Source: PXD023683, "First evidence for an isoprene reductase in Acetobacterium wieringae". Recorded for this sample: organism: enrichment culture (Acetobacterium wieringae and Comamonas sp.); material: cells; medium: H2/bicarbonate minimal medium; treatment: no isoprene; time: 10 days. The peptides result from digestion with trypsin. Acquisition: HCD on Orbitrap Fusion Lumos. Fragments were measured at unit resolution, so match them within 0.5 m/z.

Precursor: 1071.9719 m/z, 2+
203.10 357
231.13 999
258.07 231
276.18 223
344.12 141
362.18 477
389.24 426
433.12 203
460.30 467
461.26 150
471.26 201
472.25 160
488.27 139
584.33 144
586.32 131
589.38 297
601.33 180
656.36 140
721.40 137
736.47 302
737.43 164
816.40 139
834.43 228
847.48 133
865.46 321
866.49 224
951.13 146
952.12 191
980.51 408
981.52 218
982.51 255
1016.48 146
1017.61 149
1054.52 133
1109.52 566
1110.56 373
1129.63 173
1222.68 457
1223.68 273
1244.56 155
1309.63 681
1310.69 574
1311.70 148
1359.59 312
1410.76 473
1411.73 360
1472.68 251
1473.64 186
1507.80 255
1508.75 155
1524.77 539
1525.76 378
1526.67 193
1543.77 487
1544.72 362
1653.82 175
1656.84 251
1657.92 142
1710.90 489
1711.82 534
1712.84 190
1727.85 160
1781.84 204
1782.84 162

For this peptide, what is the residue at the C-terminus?
Lysine (K).

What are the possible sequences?
TEMAGENTSLEDEFEALEK (confidence 99%)

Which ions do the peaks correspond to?
203.10 a2, 231.13 b2, 276.18 y2, 344.12 b3-18, 362.18 b3, 389.24 y3, 433.12 b4, 460.30 y4, 461.26 y4 iso1, 589.38 y5, 601.33 b6-18, 736.47 y6, 737.43 y6 iso1, 816.40 b8-18, 834.43 b8, 847.48 y7-18, 865.46 y7, 866.49 y7 iso1, 980.51 y8, 981.52 y8 iso1, 1016.48 b10-18, 1109.52 y9, 1110.56 y9 iso1, 1222.68 y10, 1223.68 y10 iso1, 1309.63 y11, 1310.69 y11 iso1, 1410.76 y12, 1411.73 y12 iso1, 1507.80 y13-17, 1508.75 y13-17 iso1, 1524.77 y13, 1525.76 y13 iso1, 1653.82 y14, 1710.90 y15, 1711.82 y15 iso1, 1781.84 y16, 1782.84 y16 iso1

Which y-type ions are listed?
y2, y3, y4, y5, y6, y7, y8, y9, y10, y11, y12, y13, y14, y15 and y16.

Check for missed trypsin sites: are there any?
None present.

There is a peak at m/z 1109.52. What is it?
The peak at m/z 1109.52 comes from y9, that is, the last 9 residues (EDEFEALEK), charge 1+.

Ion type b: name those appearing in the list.
b2, b3, b4 and b8.